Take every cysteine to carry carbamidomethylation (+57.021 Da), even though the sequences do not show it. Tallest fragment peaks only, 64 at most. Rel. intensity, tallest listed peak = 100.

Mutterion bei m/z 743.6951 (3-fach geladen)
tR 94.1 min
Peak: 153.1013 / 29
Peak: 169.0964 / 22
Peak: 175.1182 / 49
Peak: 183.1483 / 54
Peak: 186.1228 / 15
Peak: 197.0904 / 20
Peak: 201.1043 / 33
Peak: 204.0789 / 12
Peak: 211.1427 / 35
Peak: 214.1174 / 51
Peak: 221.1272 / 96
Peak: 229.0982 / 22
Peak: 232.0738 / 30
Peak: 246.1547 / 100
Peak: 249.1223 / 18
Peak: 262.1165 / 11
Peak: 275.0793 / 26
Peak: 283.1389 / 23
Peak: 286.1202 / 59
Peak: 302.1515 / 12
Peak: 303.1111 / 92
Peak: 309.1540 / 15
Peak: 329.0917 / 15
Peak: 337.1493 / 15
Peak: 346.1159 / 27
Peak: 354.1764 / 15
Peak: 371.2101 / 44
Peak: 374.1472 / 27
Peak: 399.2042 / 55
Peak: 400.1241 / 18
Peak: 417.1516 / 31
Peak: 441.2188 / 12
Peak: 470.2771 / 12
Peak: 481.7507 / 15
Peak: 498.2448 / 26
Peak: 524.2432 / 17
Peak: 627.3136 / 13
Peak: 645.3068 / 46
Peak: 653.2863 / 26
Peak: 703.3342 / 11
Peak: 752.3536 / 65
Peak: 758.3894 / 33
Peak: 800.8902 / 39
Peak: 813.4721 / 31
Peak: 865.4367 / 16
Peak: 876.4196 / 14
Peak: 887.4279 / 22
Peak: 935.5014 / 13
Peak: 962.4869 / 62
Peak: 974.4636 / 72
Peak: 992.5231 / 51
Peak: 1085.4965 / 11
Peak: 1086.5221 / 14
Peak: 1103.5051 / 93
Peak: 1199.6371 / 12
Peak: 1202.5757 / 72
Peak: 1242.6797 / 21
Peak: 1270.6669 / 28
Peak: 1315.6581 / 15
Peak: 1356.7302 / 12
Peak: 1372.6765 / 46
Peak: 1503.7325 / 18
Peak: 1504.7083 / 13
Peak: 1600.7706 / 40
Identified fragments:
y1 175.1182
y3 441.2188
y5 645.3068
y6 758.3894
y7 887.4279
y8 974.4636
y9 1103.5051
y10 1202.5757
y11 1315.6581
y12 1372.6765
y14 1600.7706
y14++ 800.8902
b2 214.1174
b3 374.1472
y9-H2O 1085.4965
b2-NH3 197.0904
a2 186.1228
PMG internal 286.1202
MGL internal 302.1515
CAA internal 303.1111
NCA internal 346.1159
LPMG internal 399.2042
NCAA internal 417.1516
PMGLVE internal 627.3136
Possible identities:
1. VNCAALPMGLVESELFGHER, 99%
Mods: only the fixed ones; Chemical formula: C96H153N27O30S2; Precursor mass error: -3.7 ppm; Backbone bonds with an ion: 13 of 19; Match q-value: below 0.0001; Source protein: Nif-specific regulatory protein NifA (nifA, A0A0K2GIZ6); Location: 253-272; Measured neutral mass: 2228.063 Da

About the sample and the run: The sample analysed here came from Nitrospira moscoviensis. The peptides result from digestion with trypsin. Mass spectrometer used: Q Exactive.